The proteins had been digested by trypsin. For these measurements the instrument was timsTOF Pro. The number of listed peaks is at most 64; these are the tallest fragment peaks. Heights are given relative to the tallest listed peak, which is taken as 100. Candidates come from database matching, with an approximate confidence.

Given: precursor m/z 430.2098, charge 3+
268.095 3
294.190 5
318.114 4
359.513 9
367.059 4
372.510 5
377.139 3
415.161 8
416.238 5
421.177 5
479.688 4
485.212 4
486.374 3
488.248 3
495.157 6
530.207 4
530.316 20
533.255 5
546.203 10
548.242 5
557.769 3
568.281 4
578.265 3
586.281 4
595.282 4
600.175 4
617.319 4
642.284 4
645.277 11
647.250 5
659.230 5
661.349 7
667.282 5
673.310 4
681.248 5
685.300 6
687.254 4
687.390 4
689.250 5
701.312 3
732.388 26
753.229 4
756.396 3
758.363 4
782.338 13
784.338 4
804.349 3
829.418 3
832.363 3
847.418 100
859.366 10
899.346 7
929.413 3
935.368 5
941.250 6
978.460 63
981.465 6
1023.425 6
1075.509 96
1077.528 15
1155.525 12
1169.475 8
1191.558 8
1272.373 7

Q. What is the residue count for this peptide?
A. Residues: 11.

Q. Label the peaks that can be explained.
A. y4 530.316 | y5 661.349 | y6 732.388 | y7 847.418 | y8 978.460 | y9 1075.509 | y10^2 595.282 | y7-H2O 829.418 | y10-H2O^2 586.281 | internal MDA 318.114 | internal PMDAMV 645.277

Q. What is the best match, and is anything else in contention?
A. VNPMDAMVHFK
Probability correct: 99%

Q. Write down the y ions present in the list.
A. y4, y5, y6, y7, y8, y9 and y10.

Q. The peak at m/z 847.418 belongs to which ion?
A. What appears at m/z 847.418 is y7, namely the last 7 residues (DAMVHFK), charge 1+.

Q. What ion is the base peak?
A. The ion y7 accounts for m/z 847.418: the last 7 residues (DAMVHFK), charge 1+.